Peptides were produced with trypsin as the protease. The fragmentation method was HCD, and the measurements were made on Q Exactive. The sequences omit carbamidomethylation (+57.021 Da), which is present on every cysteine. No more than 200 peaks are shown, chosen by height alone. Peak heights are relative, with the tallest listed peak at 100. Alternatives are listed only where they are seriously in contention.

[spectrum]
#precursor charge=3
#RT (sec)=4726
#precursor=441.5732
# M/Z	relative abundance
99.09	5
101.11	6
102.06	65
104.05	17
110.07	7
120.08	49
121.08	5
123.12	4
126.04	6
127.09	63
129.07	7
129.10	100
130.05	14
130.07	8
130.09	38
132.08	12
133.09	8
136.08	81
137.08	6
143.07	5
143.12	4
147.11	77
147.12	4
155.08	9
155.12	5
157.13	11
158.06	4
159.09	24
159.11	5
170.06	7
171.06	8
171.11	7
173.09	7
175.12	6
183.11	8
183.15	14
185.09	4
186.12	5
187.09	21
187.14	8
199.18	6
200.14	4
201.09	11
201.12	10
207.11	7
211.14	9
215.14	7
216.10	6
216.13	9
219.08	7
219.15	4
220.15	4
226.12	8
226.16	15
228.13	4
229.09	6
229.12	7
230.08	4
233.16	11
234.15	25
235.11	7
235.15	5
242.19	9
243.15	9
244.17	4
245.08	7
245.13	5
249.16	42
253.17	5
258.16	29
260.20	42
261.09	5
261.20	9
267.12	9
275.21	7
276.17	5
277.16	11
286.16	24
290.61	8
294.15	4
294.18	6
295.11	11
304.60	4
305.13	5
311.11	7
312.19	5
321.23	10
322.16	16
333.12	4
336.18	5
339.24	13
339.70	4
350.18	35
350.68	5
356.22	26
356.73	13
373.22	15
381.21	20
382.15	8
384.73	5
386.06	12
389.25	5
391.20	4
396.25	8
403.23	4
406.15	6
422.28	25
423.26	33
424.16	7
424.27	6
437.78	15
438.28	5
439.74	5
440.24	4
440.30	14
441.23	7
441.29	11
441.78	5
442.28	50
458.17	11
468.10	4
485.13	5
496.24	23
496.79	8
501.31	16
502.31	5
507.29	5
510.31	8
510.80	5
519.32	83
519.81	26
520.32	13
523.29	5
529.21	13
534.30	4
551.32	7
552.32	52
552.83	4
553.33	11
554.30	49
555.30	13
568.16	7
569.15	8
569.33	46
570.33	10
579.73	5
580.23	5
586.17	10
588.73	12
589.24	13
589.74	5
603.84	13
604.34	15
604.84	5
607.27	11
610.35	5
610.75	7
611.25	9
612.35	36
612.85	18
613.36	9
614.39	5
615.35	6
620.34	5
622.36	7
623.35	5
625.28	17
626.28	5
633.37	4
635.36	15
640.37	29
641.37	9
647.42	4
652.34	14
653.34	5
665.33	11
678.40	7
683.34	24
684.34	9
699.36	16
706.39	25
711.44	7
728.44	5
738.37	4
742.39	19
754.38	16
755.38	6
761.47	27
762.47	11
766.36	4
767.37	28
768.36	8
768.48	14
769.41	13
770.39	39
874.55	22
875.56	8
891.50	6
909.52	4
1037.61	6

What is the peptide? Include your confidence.
  KPLTEAEMYLK	99%

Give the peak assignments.
- y1, 147.11
- y2, 260.20
- y3, 423.26
- y4, 554.30
- y5, 683.34
- y6, 754.38
- b2, 226.16
- b3, 339.24
- b5, 569.33
- b6, 640.37
- b7, 769.41
- y1-H2O, 129.10
- y1-NH3, 130.09
- y2-H2O, 242.19
- y5-H2O, 665.33
- b3-H2O, 321.23
- b4-H2O, 422.28
- b5-H2O, 551.32
- b6-H2O, 622.36
- a1, 101.11
- internal PLT-H2O, 294.18
- internal PLT, 312.19
- internal EMY-H2O, 406.15
- internal EMY, 424.16
- internal PLTE, 441.23
- immonium E, 102.06
- immonium M, 104.05
- immonium Y, 136.08
- immonium Y isotope, 137.08
- y2 isotope, 261.20
- y3 isotope, 424.27
- y4 isotope, 555.30
- b5 isotope, 570.33
- b6 isotope, 641.37
- y6 isotope, 755.38
Apparently also in the isolation window: VWYLNKPFKK (3+, m/z 441.59): y2 275.21, b2 286.16, y5 647.42, y6 761.47, y7 874.55, y8 1037.61